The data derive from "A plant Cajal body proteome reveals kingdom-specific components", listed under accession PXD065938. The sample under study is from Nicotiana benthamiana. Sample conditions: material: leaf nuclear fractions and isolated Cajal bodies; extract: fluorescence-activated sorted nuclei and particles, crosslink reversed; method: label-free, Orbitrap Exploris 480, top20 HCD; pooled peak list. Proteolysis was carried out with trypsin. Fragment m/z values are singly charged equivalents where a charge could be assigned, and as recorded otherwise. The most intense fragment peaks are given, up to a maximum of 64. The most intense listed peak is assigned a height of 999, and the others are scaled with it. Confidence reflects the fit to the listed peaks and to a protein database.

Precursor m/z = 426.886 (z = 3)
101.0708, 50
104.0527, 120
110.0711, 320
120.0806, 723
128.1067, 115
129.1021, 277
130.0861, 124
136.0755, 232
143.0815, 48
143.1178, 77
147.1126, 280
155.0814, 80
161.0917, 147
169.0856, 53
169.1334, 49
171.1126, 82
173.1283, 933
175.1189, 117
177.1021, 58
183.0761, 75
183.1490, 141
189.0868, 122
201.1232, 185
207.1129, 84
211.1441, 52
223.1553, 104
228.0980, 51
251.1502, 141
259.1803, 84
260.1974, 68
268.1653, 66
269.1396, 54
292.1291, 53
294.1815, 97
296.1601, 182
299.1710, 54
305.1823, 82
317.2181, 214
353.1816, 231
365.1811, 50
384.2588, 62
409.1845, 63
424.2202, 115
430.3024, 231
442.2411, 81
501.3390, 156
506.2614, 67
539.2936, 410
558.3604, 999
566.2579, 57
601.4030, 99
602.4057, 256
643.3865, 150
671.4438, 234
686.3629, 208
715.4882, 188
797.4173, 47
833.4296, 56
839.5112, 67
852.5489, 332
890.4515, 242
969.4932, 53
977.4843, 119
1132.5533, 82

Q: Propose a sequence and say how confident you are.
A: {"SITSGFFPHSAK": 0.99}

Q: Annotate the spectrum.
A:
| m/z | ion |
|---|---|
| 110.0711 | immonium H |
| 120.0806 | immonium F |
| 129.1021 | y1-H2O |
| 130.0861 | y1-NH3 |
| 147.1126 | y1 |
| 173.1283 | a2 |
| 201.1232 | b2 |
| 292.1291 | internal-SGF |
| 305.1823 | y3 |
| 442.2411 | y4 |
| 539.2936 | y5 |
| 686.3629 | y6 |
| 833.4296 | y7 |
| 890.4515 | y8 |
| 977.4843 | y9 |